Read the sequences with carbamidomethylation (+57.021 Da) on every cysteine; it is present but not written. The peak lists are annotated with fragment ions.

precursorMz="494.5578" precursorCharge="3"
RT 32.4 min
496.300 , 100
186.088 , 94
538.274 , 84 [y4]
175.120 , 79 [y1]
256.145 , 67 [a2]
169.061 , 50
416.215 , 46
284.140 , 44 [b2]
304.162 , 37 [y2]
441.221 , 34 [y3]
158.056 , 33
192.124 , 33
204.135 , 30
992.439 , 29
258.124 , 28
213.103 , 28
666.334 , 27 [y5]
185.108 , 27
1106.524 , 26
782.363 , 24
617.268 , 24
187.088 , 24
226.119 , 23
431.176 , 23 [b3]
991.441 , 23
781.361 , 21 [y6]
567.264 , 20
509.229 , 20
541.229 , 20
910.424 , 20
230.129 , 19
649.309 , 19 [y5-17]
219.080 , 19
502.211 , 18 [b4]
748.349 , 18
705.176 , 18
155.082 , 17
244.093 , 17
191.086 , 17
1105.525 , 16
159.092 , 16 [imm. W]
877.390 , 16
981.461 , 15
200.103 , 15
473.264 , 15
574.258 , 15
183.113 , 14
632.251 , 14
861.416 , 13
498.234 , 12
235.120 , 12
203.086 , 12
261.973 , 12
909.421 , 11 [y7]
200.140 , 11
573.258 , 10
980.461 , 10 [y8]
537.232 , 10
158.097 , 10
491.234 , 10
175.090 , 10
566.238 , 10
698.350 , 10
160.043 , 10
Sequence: [Delta:H(2)C(2)]-AWM[Oxidation]AAQDQPHER
Assignment confidence: very likely
PTMs: an acetaldehyde adduct on the N-terminus and oxidation on M3
Precursor error: -0.1 ppm
Intensity explained: 31%
Bonds covered: 10 of 11
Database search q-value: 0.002

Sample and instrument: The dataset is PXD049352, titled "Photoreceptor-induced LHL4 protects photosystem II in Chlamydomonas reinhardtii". The sample was sourced from Chlamydomonas reinhardtii. Protein digestion was performed with trypsin. Measurements were performed with Orbitrap Exploris 480 as the instrument.